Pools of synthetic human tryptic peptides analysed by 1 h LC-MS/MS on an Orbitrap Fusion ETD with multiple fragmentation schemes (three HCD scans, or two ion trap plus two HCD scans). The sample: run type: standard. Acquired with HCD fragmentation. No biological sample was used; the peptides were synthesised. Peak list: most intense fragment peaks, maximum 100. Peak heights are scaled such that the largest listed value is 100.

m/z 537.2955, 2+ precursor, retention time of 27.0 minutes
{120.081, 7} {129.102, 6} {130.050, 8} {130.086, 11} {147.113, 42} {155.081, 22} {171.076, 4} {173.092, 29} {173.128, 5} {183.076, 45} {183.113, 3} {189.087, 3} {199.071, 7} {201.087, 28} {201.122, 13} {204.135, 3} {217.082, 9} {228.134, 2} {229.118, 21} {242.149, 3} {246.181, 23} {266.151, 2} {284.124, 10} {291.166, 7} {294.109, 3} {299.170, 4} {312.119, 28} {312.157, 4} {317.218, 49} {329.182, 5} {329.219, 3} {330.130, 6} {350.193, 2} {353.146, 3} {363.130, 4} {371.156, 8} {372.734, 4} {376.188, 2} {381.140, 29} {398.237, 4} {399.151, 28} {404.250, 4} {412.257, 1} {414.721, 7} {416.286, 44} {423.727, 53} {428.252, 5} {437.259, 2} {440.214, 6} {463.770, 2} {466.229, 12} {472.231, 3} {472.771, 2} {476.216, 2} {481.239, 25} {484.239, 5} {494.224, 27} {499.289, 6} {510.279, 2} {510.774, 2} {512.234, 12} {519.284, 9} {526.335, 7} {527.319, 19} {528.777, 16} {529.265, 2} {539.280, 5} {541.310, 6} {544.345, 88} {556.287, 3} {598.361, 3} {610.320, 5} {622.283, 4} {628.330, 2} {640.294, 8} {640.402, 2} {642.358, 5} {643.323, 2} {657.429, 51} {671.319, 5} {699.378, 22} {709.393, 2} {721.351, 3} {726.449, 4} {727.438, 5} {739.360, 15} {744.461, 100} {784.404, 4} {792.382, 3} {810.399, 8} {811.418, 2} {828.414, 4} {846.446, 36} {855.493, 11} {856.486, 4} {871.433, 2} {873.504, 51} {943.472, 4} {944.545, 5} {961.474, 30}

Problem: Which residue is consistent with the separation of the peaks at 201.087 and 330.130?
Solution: Peak-to-peak difference 129.043; matches glutamate (E), residue mass 129.043.

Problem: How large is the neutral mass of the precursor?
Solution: 1072.576 Da; that is (m/z − 1.00728) times 2.

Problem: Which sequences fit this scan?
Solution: EAESLQVAVK 99%

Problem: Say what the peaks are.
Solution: 129.10 = y1-H2O, 130.09 = y1-NH3, 147.11 = y1, 173.09 = a2, 173.13 = internal SL-CO, 183.08 = b2-H2O, 183.11 = internal SL-H2O, 189.09 = internal ES-CO, 199.07 = internal ES-H2O, 201.09 = b2, 201.12 = internal SL, 217.08 = internal ES, 228.13 = internal QV, 242.15 = internal LQ, 246.18 = y2, 299.17 = internal QVA, 312.12 = b3-H2O, 317.22 = y3, 329.18 = internal SLQ, 329.22 = y6 2+, 330.13 = b3, 372.73 = y7 2+, 398.24 = internal QVAV, 399.15 = b4-H2O, 412.26 = internal LQVA, 416.29 = y4, 428.25 = y8-H2O 2+, 437.26 = y8 2+, 463.77 = y9-H2O 2+, 472.77 = y9 2+, 512.23 = b5-H2O, 527.32 = y5-NH3, 528.78 = precursor-NH3 2+, 544.35 = y5, 640.29 = b6-H2O, 640.40 = y6-NH3, 657.43 = y6, 726.45 = y7-H2O, 727.44 = y7-NH3, 739.36 = b7-H2O, 744.46 = y7, 810.40 = b8-H2O, 828.41 = b8, 855.49 = y8-H2O, 873.50 = y8, 944.55 = y9